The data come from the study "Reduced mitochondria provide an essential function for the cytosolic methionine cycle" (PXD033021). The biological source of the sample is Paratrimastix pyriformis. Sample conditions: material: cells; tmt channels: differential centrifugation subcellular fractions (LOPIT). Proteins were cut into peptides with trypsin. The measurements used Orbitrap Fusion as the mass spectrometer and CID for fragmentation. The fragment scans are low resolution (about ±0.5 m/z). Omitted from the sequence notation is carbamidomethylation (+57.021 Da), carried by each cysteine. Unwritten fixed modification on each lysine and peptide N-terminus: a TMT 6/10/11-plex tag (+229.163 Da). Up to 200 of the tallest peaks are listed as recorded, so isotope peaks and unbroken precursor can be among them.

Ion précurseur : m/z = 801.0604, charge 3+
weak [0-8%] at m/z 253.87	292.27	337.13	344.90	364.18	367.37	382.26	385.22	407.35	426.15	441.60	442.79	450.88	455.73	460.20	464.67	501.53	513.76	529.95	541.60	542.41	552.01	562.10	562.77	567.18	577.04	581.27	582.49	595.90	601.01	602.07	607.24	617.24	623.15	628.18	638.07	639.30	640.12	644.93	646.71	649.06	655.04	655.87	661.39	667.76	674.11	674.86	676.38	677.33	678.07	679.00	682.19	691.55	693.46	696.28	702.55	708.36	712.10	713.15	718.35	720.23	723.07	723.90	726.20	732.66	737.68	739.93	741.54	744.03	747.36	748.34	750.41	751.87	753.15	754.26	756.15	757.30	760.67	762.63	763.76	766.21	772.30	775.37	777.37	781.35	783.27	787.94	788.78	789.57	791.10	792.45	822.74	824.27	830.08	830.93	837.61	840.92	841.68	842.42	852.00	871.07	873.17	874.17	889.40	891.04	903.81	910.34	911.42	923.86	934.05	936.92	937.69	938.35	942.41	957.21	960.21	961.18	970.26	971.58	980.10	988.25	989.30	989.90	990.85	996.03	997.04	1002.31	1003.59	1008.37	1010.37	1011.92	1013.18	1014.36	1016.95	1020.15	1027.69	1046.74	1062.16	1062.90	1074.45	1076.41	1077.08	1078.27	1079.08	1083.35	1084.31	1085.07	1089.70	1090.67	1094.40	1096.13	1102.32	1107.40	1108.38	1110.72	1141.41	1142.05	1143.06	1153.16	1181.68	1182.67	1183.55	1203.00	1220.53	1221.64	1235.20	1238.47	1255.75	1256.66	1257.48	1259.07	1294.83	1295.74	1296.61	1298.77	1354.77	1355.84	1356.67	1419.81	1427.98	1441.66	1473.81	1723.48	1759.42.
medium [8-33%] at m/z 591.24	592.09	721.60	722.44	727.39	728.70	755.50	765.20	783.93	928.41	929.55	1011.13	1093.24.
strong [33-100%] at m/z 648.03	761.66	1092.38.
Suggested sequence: MVFASYPGVLFSNDDFYVT - 90%
Molecular formula: C111[13C]4H162N21[15N]O32S
Calculated mass: 2400.1551 Da
Precursor mass error: +1.8 ppm
Explained intensity: 27%
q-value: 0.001
Protein's organism: Paratrimastix pyriformis
Precursor neutral mass: 2400.159 Da
Peptide ends: one end was not made by the enzyme
Residues whose order the peaks leave open: M1-Y6, P7-V9, N13-D15
Labelled peaks: 591.24 is b_9^2, 648.03 is b_10^2, 721.60 is b_11^2, 747.36 is b_5-H2O, 765.20 is b_5 or b_12^2, 873.17 is y_7, 874.17 is y_7+i, 910.34 is b_6-H2O, 911.42 is b_6-H2O+i, 928.41 is b_6, 936.92 is b_15^2, 960.21 is y_8, 1010.37 is b_16^2, 1092.38 is b_17^2, 1107.40 is y_9, 1108.38 is y_9+i, 1141.41 is b_18^2, 1181.68 is b_9, 1182.67 is b_9+i, 1441.66 is b_11